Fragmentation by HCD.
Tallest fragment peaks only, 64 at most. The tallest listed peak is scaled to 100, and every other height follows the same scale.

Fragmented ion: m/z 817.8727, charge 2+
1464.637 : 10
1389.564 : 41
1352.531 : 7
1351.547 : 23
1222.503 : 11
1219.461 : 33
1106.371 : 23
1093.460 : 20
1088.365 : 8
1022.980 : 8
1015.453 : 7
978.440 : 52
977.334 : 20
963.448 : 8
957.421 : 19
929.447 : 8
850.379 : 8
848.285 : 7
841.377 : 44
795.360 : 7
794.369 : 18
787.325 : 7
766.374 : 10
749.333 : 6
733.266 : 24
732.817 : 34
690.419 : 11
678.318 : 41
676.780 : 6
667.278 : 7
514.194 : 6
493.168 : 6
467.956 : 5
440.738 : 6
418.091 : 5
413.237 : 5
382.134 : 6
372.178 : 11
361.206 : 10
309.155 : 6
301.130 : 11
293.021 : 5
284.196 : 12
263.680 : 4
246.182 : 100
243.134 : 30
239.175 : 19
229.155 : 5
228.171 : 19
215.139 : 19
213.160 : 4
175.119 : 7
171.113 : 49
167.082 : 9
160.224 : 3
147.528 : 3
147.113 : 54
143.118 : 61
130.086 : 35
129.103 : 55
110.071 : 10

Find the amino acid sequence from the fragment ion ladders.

The precursor ion (m/z 817.8727, charge 2+) has a neutral mass of 1633.731 Da.

y series, C-terminal residue first, counted from water plus a proton (19.018):
y1 147.113: +128.095 = K
y2 246.182: +99.069 = V
y3 361.206: +115.024 = D
y ion 678.318: +317.112 = a mass that would fit M + W
y ion 841.377: +163.059 = Y
y ion 978.440: +137.063 = H
y ion 1093.460: +115.020 = D
y ion 1222.503: +129.043 = E
y ion 1351.547: +129.044 = E
y ion 1464.637: +113.090 = L/I
From: last y ion; to: whole peptide (MH+); difference: 170.10 = a mass that would fit A + V, or G + L/I

The b series goes from the N-terminus, and its starting value is a proton (1.007):
b2 171.113: +170.106 = a mass that would fit A + V, or G + L/I
b3 284.196: +113.083 = L/I
b4 413.237: +129.041 = E
b ion 794.369: +381.132 = an open gap
b ion 957.421: +163.052 = Y
b ion 1389.564: +432.143 = an open gap
(MH+ - H2O) less the final b ion: 227.16 = a mass that would fit K + V

Combined: {170.106}LEEDHY{317.112}DVK. These steps give only the mass of each gap. Each L may be isoleucine.

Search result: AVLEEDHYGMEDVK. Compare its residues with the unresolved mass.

170.106 = AV (calculated 170.106)
317.112 = GME (calculated 317.105)
The whole peptide comes to 1633.729 Da, against 1633.731 measured.

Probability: 0.99
Interpreted peaks: {"Imm-H": 110.071, "y1-18": 129.103, "y1-17": 130.086, "a2": 143.118, "y1": 147.113, "b2": 171.113, "internal VL": 213.160, "internal LE-28": 215.139, "y2-18": 228.171, "y2-17": 229.155, "internal LE": 243.134, "y2": 246.182, "b3": 284.196, "internal HY": 301.130, "y3": 361.206, "internal LEE": 372.178, "internal EDH": 382.134, "b4": 413.237, "y11-18^2+": 667.278, "y6": 678.318, "y12^2+": 732.817, "a7": 766.374, "b7": 794.369, "y7": 841.377, "b8": 957.421, "y8": 978.440, "y9": 1093.460, "y10": 1222.503, "y11": 1351.547, "b12": 1389.564, "y12": 1464.637}